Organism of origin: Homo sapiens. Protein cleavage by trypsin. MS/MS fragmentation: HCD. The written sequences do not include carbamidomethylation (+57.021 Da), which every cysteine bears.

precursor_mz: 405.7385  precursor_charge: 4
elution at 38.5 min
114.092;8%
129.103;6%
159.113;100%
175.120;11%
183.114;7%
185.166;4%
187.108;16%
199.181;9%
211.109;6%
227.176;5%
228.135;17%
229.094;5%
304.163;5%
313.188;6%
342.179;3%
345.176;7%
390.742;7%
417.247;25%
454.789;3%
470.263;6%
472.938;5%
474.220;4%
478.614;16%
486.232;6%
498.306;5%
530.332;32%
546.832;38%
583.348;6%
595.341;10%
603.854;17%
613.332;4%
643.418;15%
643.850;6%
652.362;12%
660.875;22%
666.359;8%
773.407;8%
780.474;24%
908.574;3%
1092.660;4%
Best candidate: SVLNNPSKHIIIER 0.99
Mods: none
Molecular formula: C71H122N22O21
Theoretical neutral mass: 1618.9155 Da
Backbone bonds with an ion: 12 of 13
Taxon: Homo sapiens
Peak assignments: 159.113 -> a2 | 546.832 -> y9++ | 530.332 -> y4 | 417.247 -> y3 | 780.474 -> y6 | 660.875 -> y11++ | 603.854 -> y10++ | 228.135 -> internal-LN | 478.614 -> y12+++ | 187.108 -> b2 | 643.418 -> y5 | 652.362 -> y11-NH3++ | 175.120 -> y1 | 595.341 -> y10-NH3++ | 199.181 -> internal-II-CO | 390.742 -> y6++ | 313.188 -> internal-PSK | 227.176 -> internal-II | 498.306 -> y8++ | 304.163 -> y2 | 229.094 -> internal-NN | 1092.660 -> y9 | 908.574 -> y7 | 342.179 -> internal-LNN | 454.789 -> y7++